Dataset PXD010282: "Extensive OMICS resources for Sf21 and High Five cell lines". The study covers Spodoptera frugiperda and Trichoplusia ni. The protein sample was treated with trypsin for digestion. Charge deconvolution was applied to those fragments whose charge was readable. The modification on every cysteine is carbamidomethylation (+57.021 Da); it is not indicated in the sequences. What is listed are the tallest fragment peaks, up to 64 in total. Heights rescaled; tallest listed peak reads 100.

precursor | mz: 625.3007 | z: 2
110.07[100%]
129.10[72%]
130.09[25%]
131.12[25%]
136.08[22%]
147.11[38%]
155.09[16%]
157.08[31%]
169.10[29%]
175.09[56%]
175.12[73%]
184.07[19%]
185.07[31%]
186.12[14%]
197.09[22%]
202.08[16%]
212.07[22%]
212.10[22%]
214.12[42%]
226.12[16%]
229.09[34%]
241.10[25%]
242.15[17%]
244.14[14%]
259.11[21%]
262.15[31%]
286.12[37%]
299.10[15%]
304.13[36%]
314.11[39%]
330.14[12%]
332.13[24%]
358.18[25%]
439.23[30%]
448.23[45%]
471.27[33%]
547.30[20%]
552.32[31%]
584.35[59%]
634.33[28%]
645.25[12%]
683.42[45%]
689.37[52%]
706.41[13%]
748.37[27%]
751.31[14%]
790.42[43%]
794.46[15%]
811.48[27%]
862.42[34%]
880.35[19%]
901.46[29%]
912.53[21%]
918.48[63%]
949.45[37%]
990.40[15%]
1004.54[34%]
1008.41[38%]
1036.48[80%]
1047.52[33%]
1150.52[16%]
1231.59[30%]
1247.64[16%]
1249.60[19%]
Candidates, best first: {"VNSSNNSVWSR": 0.99}
PTMs: none
Molecular formula: C51H80N18O19
Theoretical neutral mass: 1248.5847 Da
Matched intensity: 25%
Bond coverage: 10 of 10
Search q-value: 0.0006
Protein match: Nuclear cap-binding protein subunit 3 (LOC118266595, A0A9R0D0F9)
Position in protein: 400-410
Interpreted peaks: 1036.48 = y_9, 175.12 = y_1, 448.23 = y_3, 214.12 = b_2, 949.45 = y_8, 862.42 = y_7, 262.15 = y_2, 634.33 = y_5, 748.37 = y_6, 197.09 = b_2-NH3, 547.30 = y_4, 1249.60 = precursor, 1150.52 = y_10, 186.12 = a_2, 244.14 = y_2-H2O